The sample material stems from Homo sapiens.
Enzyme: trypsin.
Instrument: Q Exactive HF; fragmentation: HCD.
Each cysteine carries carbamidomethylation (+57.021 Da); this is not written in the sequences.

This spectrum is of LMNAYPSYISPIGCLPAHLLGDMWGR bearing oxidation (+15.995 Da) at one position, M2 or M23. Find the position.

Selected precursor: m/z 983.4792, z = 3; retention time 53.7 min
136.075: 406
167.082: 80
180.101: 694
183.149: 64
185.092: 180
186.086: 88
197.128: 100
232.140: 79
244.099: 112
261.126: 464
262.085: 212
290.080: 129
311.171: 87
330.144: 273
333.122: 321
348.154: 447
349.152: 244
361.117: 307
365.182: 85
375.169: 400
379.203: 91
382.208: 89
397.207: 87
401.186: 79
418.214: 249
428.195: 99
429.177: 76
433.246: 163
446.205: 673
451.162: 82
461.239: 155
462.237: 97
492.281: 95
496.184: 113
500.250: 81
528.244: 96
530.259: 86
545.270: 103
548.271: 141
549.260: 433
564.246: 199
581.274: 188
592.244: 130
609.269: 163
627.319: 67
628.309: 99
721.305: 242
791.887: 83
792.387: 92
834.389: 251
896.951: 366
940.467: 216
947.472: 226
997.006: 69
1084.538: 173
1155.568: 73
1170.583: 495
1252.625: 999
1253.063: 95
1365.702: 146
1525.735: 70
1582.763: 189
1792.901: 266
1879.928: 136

The modification is located at M2, i.e. LM(ox)NAYPSYISPIGCLPAHLLGDMWGR. It is M2, and not M23, that fits b4 at 446.205, y21²⁺ at 1170.583 and y11 at 1252.625.

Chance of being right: 99%
Peak identities: 136.075: imm Y; 167.082: PS-H2O internal; 185.092: PS internal; 186.086: NA internal; 197.128: b2-CH4SO; 232.140: y2; 261.126: b2; 262.085: M(ox)N internal; 311.171: b3-CH4SO; 330.144: YPS-H2O internal; 333.122: M(ox)NA internal; 348.154: YPS internal; 349.152: NAY internal; 375.169: b3; 382.208: b4-CH4SO; 418.214: y3; 428.195: b4-H2O; 429.177: b4-NH3; 446.205: b4; 461.239: PSYI internal; 496.184: M(ox)NAY internal; 545.270: b5-CH4SO; 548.271: PSYIS internal; 549.260: y4; 581.274: a5; 592.244: b5-NH3; 609.269: b5; 721.305: y6; 791.887: y14²⁺; 792.387: y14²⁺ M+1; 834.389: y7; 896.951: y16²⁺; 940.467: y17²⁺; 947.472: y8; 997.006: y18²⁺; 1084.538: y9; 1155.568: y10; 1170.583: y21²⁺; 1252.625: y11; 1365.702: y12; 1525.735: y13; 1582.763: y14; 1792.901: y16; 1879.928: y17